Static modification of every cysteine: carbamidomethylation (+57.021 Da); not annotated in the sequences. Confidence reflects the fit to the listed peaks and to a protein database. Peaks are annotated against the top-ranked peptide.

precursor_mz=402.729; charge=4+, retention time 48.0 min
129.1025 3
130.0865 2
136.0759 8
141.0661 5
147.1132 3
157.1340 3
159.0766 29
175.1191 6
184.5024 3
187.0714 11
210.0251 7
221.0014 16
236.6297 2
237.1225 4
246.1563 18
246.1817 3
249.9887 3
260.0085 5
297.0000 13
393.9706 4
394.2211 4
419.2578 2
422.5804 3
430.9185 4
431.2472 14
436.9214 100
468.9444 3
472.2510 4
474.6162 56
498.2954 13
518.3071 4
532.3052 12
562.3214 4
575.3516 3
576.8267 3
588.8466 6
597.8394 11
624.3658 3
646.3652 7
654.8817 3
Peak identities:
  159.08 a2
  175.12 y1
  187.07 b2
  236.63 y4^2
  246.16 y2
  436.92 y12^3
  472.25 y4
  474.62 y13^3
  498.30 y14^3
  562.32 y10-NH3^2
  597.84 y11-NH3^2
  646.37 y12-NH3^2
  654.88 y12^2
Candidate: DALPAARRLTAPEAR (90%)
Modifications: none; Chemical formula: C68H118N24O21; Calculated mass: 1606.8903 Da; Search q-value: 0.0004; From protein: Conserved oligomeric Golgi complex subunit 4-like (LOC113501476, A0A7E5WCI8); Taxon: Trichoplusia ni; Order taken from the database: P4-A11, P12-E13

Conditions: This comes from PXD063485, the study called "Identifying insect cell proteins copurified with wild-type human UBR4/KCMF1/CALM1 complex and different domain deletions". Species sampled: Trichoplusia ni. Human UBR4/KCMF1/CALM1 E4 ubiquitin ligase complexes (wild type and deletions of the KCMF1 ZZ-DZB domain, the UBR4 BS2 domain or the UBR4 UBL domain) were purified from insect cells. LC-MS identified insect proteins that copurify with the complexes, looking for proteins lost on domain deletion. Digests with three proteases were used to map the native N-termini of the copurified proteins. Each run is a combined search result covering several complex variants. Experimental condition: strain: High Five cells; material: purified recombinant human UBR4/KCMF1/CALM1 complex with copurified insect proteins; extract: HisTrap affinity and size-exclusion purification. Protein digestion was performed with Asp-N. Setup: Orbitrap Exploris 480, HCD.